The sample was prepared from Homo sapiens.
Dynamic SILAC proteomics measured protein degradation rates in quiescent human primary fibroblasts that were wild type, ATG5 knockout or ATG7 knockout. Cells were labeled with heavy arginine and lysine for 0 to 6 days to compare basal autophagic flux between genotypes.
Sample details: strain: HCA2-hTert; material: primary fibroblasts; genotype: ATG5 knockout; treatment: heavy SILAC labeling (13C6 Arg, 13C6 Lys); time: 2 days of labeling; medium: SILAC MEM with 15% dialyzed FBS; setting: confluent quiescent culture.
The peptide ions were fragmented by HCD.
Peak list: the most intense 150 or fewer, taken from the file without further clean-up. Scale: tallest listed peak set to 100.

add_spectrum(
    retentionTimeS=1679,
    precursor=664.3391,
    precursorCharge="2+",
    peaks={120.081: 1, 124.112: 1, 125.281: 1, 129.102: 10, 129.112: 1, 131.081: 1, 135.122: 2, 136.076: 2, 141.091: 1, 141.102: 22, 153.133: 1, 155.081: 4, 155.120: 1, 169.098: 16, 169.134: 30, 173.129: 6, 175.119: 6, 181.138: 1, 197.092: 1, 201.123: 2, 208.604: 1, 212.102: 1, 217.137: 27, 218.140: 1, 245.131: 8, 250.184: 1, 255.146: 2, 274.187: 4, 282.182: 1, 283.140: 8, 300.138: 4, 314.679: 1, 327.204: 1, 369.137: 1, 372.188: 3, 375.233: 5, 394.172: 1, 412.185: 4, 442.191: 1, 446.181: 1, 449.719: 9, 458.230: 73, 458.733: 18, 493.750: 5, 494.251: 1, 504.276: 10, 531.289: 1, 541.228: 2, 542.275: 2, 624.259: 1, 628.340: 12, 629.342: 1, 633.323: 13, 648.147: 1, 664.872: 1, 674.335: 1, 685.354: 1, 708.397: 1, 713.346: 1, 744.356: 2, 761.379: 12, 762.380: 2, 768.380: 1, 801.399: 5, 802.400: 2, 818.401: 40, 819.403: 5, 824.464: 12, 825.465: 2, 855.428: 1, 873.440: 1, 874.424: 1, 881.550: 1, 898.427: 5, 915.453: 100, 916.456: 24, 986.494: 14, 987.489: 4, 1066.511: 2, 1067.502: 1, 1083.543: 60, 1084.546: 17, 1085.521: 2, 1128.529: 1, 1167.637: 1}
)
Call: IMPAPGQEETVR
Reliability: confident, 99%
Not ruled out: none
PTMs: none | Formula: C56H94N16O19S | Calculated mass: 1326.6602 Da | Error: +2.6 ppm | Intensity explained: 82% | Source protein: Lipoma-preferred partner (LPP, Q93052) | Measured neutral mass: 1326.664 Da | Residues the ladder does not order: I1-M2
Marked peaks:
141.102: internal PA-CO
155.081: internal PG
169.098: internal PA
173.129: internal TV-CO
175.119: y1
201.123: internal TV
217.137: a2
218.140: a2 13C
245.131: b2
274.187: y2
283.140: internal PGQ
300.138: internal MPA
372.188: y6-H2O²⁺
375.233: y3
412.185: internal PGQE
449.719: y8-NH3²⁺
458.230: y8²⁺
458.733: y8²⁺ 13C
493.750: y9²⁺
494.251: y9²⁺ 13C
504.276: y4
541.228: internal PGQEE
542.275: y10²⁺
633.323: y5
744.356: y6-NH3
761.379: y6
762.380: y6 13C
818.401: y7
819.403: y7 13C
898.427: y8-NH3
915.453: y8
916.456: y8 13C
986.494: y9
987.489: y9 13C
1066.511: y10-NH3
1083.543: y10
1084.546: y10 13C